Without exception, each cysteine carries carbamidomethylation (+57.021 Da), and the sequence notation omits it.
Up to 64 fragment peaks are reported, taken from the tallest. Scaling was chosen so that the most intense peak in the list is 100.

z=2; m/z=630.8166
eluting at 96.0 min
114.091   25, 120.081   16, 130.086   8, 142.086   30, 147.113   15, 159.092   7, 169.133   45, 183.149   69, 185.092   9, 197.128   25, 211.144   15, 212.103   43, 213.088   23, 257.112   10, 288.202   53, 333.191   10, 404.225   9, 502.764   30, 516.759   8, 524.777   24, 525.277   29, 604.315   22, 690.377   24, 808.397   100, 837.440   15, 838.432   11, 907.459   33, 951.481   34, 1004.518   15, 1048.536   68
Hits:
1. (ac)-VDPVGFAEAWK	very high
Modifications: acetylation on the N-terminus
Formula: C60H85N13O17
Theoretical neutral mass: 1259.6186 Da
Matched intensity: 52%
Bond coverage: 8 of 10
From protein: Breakpoint cluster region protein (BCR, P11274)
Protein positions: 2-12
Taxon: Homo sapiens
Observed mass: 1259.619 Da
Assigned peaks: 147.113 y1 | 333.191 y2 | 404.225 y3 | 604.315 y5 | 808.397 y7 | 907.459 y8 | 1004.518 y9 | 502.764 y9 2+ | 142.086 b1 | 257.112 b2 | 130.086 y1-NH3 | 114.091 a1 | 169.133 int. PV-CO | 185.092 int. DP-CO | 197.128 int. PV | 213.088 int. DP | 120.081 immonium F | 159.092 immonium W

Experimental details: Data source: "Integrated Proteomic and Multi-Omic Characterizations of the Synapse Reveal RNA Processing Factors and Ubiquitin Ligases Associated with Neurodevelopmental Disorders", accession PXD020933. The study's record names Homo sapiens and Mus musculus. Sample details: material: fetal cortex; time: third trimester; extract: postsynaptic density fraction. enzyme=trypsin. Fragmentation by HCD; spectra measured on Q Exactive.